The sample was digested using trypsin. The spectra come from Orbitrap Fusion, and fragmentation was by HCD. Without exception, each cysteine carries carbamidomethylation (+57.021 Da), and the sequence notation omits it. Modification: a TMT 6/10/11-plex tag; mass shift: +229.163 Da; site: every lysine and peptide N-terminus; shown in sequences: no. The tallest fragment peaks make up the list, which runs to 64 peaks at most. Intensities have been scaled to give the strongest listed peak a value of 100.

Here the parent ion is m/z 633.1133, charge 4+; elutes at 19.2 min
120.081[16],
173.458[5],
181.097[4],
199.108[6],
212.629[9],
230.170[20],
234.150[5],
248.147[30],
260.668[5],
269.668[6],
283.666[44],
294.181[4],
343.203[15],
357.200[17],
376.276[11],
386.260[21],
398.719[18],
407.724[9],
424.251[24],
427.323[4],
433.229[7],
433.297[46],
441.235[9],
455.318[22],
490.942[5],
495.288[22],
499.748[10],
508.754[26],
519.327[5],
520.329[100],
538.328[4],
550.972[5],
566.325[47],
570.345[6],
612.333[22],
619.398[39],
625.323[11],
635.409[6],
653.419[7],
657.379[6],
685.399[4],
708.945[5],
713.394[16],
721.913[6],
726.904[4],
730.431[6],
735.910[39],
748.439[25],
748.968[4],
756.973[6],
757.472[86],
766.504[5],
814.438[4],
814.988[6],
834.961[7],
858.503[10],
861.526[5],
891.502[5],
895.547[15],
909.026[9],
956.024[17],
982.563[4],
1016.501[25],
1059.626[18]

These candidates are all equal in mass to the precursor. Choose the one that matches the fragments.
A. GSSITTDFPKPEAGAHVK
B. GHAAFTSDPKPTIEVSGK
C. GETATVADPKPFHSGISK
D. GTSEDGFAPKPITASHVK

Answer: B
Match counts for b and y ions: 1 for A, 31 for B, 2 for C and 1 for D.

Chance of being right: 0.99
Peak identities: 376.276 y1, 433.297 y2, 520.329 y3, 260.668 y3++, 619.398 y4, 748.439 y5, 861.526 y6, 1059.626 y8, 708.945 y9++, 757.472 y10++, 814.988 y11++, 858.503 y12++, 909.026 y13++, 982.563 y14++, 424.251 b2, 212.629 b2++, 495.288 b3, 248.147 b3++, 566.325 b4, 283.666 b4++, 713.394 b5, 357.200 b5++, 814.438 b6, 407.724 b6++, 1016.501 b8, 508.754 b8++, 735.910 b10++, 490.942 b10+++, 834.961 b12++, 891.502 b13++, 956.024 b14++, 730.431 y5-H2O, 398.719 b6-H2O++, 499.748 b8-H2O++, 726.904 b10-H2O++, 538.328 a4, 685.399 a5, 181.097 int(PT-H2O), 199.108 int(PT), 427.323 int(PK-CO), 441.235 int(PTIE), 455.318 int(PK), 570.345 int(DPK), 653.419 int(PKPT), 657.379 int(SDPK), 766.504 int(PKPTI), 895.547 int(PKPTIE), 120.081 imm F, 230.170 whole tag